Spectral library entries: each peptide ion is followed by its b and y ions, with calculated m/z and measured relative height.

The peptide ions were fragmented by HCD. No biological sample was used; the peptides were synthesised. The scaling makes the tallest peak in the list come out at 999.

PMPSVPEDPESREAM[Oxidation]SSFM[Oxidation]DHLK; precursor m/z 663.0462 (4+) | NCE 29
1162.512,107(y20^2) 1069.462,960(y18^2) 1069.447,960(b19^2) 1020.935,112(y17^2) 980.451,106(y8) 956.414,310(y16^2) 898.901,878(y15^2) 893.419,68(y7) 851.375,142(y22^3) 850.374,115(y14^2)
807.695,384(y21^3) 806.387,206(y6) 785.853,189(y13^2) 775.344,32(y20^3) 761.846,49(b14^2) 746.333,116(y19^3) 738.349,63(b7) 713.310,999(y18^3) 659.318,175(y5) 637.945,44(y16^3)
599.603,811(y15^3) 512.254,454(b5) 447.213,51(y7^2) 413.185,87(b4) 403.697,46(y6^2) 397.256,195(y3) 260.197,85(y2) 229.101,751(b2) 147.113,112(y1)

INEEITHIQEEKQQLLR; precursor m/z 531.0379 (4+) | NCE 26
947.505,26(y15^2) 882.984,160(y14^2) 818.462,106(y13^2) 761.920,194(y12^2) 711.397,75(y11^2) 670.020,999(y16^3) 657.404,51(y5) 642.867,99(y10^2) 632.006,622(y15^3) 588.992,195(y14^3)
586.325,57(y9^2) 545.977,247(y13^3) 539.780,12(b9^2) 529.346,40(y4) 522.296,81(y8^2) 508.283,154(y12^3) 486.219,13(b4) 474.600,54(y11^3) 457.775,59(y7^2) 428.914,10(y10^3)
401.287,12(y3) 393.253,8(y6^2) 357.177,29(b3) 288.203,25(y2) 228.134,184(b2) 175.119,33(y1)

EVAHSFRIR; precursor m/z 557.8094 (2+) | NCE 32
940.500,245(b8) 886.501,178(y7) 827.416,217(b7) 815.464,182(y6) 678.405,518(y5) 591.373,154(y4) 524.246,88(b5) 493.288,999(y8^2) 470.754,72(b8^2) 443.754,954(y7^2)
437.214,174(b4) 408.235,722(y6^2) 339.706,47(y5^2) 336.161,37(b6^2) 300.155,39(b3) 288.203,146(y2) 229.118,318(b2) 175.119,879(y1)

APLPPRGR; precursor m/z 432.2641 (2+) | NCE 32
695.431,140(y6) 582.347,744(y5) 396.746,577(y7^2) 348.219,123(y6^2) 291.677,999(y5^2) 175.119,450(y1) 169.097,568(b2)